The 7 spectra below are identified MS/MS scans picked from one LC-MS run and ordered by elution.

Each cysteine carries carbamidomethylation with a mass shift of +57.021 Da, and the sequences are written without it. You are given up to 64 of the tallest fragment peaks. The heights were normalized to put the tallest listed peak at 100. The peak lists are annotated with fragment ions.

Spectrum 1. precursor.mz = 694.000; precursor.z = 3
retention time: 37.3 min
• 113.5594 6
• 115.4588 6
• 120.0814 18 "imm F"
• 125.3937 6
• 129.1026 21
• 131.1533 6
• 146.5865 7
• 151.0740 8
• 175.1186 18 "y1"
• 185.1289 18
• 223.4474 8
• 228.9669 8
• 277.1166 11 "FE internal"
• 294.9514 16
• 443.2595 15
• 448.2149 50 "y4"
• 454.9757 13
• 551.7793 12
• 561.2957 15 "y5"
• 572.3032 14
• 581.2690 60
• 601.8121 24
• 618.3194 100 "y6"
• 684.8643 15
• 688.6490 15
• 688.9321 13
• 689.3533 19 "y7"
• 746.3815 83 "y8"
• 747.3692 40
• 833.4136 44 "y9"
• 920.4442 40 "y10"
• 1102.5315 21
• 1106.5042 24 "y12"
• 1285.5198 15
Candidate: [Carbamyl]-RQAAFEVEGESSGAGLSADR - 90%
Share of listed intensity explained: 54%
Protein match: Engulfment and cell motility protein 3 (ELMO3, Q96BJ8)
Taxon: Homo sapiens
Precursor neutral mass: 2078.978 Da

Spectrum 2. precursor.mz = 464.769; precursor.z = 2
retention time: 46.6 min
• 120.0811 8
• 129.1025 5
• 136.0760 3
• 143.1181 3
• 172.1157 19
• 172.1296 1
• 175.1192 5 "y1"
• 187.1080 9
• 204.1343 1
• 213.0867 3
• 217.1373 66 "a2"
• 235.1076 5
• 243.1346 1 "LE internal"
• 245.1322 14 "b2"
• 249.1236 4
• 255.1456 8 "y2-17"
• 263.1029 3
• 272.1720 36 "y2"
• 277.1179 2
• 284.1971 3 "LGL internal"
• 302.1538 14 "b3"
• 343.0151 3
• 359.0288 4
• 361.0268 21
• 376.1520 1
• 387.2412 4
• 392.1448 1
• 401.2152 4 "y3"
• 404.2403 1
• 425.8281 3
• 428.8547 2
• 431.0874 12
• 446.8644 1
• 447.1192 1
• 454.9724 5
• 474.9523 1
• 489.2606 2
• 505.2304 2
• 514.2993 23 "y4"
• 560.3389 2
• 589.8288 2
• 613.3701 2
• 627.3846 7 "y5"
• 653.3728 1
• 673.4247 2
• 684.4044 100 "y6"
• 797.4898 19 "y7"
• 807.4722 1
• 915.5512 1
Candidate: MLGLLEPR - 99%
Share of listed intensity explained: 68%
Protein match: Engulfment and cell motility protein 3 (ELMO3, Q96BJ8)
Taxon: Homo sapiens
Precursor neutral mass: 927.523 Da

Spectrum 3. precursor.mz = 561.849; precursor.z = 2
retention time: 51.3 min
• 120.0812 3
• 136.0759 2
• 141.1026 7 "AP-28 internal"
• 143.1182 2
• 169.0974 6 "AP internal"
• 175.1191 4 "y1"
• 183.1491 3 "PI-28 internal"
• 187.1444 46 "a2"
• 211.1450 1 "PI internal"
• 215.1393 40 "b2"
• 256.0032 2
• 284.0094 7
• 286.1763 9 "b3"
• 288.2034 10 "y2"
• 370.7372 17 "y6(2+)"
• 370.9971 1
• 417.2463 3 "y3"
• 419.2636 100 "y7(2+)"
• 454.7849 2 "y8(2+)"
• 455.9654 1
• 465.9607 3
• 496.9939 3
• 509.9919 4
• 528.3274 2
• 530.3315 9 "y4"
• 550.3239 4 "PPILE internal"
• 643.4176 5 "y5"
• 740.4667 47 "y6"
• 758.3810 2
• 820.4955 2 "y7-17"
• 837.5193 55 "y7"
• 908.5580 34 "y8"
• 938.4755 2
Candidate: TLAPPILELR - 99%
Share of listed intensity explained: 93%
Protein match: Engulfment and cell motility protein 3 (ELMO3, Q96BJ8)
Taxon: Homo sapiens
Precursor neutral mass: 1121.683 Da

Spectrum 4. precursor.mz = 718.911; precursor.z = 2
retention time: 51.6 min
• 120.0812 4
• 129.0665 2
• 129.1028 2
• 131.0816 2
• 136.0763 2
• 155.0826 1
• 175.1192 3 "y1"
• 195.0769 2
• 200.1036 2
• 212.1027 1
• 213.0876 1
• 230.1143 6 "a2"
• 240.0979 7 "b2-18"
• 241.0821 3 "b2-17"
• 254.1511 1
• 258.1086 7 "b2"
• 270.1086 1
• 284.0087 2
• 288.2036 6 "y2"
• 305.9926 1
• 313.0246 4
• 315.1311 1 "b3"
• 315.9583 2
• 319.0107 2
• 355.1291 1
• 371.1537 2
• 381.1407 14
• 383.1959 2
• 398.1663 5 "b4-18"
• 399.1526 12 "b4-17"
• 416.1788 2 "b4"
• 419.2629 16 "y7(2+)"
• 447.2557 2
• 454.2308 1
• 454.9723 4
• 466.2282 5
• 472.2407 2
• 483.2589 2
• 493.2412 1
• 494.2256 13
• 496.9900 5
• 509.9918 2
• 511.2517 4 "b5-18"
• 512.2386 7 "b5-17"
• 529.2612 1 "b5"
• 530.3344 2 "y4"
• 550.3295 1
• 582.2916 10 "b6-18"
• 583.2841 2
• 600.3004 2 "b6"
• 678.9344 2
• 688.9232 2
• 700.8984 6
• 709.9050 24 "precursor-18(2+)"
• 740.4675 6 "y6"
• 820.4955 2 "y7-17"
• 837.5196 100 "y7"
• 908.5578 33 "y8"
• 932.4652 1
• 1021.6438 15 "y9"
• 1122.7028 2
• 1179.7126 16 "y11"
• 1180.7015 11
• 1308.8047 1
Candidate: QEGTLAPPILELR - 99%
Share of listed intensity explained: 71%
Protein match: Engulfment and cell motility protein 3 (ELMO3, Q96BJ8)
Taxon: Homo sapiens
Precursor neutral mass: 1435.807 Da

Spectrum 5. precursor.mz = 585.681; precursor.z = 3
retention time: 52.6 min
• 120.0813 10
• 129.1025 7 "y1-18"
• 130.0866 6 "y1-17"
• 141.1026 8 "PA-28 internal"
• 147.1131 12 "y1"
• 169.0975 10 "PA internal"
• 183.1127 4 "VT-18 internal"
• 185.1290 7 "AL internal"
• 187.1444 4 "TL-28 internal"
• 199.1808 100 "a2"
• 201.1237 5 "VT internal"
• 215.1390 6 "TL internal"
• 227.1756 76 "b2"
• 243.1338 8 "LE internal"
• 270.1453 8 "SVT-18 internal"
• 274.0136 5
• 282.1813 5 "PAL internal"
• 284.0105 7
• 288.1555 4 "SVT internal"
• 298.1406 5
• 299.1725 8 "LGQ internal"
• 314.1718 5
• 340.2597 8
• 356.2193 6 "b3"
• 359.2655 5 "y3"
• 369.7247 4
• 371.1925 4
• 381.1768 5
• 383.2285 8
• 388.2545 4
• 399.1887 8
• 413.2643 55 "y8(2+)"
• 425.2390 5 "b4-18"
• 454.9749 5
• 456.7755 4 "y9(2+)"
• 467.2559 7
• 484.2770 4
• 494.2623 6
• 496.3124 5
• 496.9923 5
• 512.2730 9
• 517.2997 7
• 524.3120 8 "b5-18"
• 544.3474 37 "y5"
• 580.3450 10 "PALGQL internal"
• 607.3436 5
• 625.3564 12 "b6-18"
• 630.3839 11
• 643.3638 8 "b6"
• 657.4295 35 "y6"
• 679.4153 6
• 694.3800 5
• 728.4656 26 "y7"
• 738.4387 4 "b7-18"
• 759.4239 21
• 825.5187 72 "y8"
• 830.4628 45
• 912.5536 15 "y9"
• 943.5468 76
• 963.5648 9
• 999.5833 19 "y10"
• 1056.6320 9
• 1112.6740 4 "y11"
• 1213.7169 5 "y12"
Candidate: LLESVTLSSPALGQLVK - 99%
Share of listed intensity explained: 66%
Protein match: Engulfment and cell motility protein 3 (ELMO3, Q96BJ8)
Taxon: Homo sapiens
Precursor neutral mass: 1754.021 Da

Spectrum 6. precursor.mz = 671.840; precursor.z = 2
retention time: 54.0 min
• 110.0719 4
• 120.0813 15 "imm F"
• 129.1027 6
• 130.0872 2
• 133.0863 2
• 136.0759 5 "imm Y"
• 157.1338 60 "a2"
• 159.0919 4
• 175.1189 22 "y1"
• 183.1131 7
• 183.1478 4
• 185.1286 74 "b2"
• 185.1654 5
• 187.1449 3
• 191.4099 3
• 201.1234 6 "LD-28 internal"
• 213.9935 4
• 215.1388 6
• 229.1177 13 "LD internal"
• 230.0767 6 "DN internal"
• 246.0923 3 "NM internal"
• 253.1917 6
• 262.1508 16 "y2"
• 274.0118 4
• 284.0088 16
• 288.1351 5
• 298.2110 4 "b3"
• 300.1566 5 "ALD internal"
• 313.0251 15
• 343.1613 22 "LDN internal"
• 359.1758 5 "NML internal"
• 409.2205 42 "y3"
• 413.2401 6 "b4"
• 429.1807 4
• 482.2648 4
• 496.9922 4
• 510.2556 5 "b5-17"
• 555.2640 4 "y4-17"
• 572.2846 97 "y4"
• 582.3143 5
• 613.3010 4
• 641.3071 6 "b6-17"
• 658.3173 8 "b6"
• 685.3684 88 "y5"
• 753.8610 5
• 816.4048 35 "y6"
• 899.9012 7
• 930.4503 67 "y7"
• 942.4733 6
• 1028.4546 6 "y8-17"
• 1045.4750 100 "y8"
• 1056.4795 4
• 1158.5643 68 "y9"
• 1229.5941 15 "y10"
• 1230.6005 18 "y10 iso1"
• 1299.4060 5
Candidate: LALDNMLYFSR - 90%
Share of listed intensity explained: 85%
Protein match: Engulfment and cell motility protein 3 (ELMO3, Q96BJ8)
Taxon: Homo sapiens
Precursor neutral mass: 1341.665 Da

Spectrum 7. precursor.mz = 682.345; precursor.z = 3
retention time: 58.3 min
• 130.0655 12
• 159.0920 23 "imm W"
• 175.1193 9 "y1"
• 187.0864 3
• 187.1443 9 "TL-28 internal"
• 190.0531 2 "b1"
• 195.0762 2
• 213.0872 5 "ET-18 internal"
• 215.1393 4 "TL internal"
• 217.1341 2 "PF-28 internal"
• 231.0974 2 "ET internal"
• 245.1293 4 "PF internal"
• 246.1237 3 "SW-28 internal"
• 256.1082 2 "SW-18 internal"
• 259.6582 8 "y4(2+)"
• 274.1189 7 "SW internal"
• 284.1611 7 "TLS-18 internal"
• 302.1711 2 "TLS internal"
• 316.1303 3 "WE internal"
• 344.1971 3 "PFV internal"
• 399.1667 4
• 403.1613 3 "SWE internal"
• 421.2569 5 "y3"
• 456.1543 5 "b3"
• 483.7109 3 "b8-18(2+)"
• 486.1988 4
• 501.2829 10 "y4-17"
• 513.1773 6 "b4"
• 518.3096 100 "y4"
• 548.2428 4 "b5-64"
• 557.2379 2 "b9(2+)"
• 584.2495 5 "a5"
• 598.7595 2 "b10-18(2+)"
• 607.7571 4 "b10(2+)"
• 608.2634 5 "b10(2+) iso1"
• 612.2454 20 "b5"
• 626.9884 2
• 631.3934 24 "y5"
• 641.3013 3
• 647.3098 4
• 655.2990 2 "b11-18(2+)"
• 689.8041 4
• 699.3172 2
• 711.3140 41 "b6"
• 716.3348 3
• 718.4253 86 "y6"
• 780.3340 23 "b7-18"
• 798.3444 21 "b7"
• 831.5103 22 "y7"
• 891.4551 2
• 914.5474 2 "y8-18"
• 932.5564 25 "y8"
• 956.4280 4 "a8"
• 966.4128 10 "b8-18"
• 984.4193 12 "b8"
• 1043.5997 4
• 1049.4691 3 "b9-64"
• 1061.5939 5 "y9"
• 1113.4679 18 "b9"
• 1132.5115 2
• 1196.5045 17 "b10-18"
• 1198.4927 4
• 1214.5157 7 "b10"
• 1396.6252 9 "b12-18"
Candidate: [Acetyl]-M[Oxidation]EHGVVSWETLSIPFVR - 99%
Share of listed intensity explained: 92%
Protein match: Engulfment and cell motility protein 3 (ELMO3, Q96BJ8)
Taxon: Homo sapiens
Precursor neutral mass: 2044.013 Da

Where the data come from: Taxonomy: Homo sapiens. Dissociation method: HCD.